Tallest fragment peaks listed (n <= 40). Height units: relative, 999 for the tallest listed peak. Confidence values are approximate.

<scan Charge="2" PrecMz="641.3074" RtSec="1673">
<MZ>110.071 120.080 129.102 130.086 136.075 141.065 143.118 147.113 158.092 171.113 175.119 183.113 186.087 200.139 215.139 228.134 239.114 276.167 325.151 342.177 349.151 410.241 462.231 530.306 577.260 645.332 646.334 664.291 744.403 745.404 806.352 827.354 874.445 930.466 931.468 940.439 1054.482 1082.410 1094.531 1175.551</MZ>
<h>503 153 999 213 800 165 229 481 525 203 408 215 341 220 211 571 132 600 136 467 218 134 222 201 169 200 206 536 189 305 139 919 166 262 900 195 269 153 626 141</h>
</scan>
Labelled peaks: 136.075 [imm Y], 158.092 [y1-NH3+], 175.119 [y1+], 200.139 [a2+], 228.134 [b2+], 276.167 [y2+], 325.151 [b3-NH3+], 342.177 [b3+], 462.231 [y4+], 577.260 [y5+], 664.291 [y6+], 827.354 [y7+], 940.439 [y8+], 1054.482 [y9+]
Interpretation: LNNLYSDADTR [99%]
Calculated monoisotopic mass: 1280.5997 Da; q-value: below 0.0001; Order not fixed by the main ion series: L1-N2, A8-D9
Probable co-eluting peptide: NAYGEVDNLQR/2 at m/z 639.81, with 186.087 [b2+], 349.151 [b3+], 530.306 [y4+], 645.332 [y5+], 744.403 [y6+], 930.466 [y8+]

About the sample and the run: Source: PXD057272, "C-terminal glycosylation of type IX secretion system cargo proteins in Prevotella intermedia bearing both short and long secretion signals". Sample from Prevotella intermedia ATCC 25611 = DSM 20706. Conditions of this sample: strain: ATCC 25611; medium: brain-heart infusion and tryptic soy broth with hemin, vitamin K and cysteine; time: 24 h growth. Peptides were generated by digestion with trypsin. The instrument used was Orbitrap Fusion Lumos.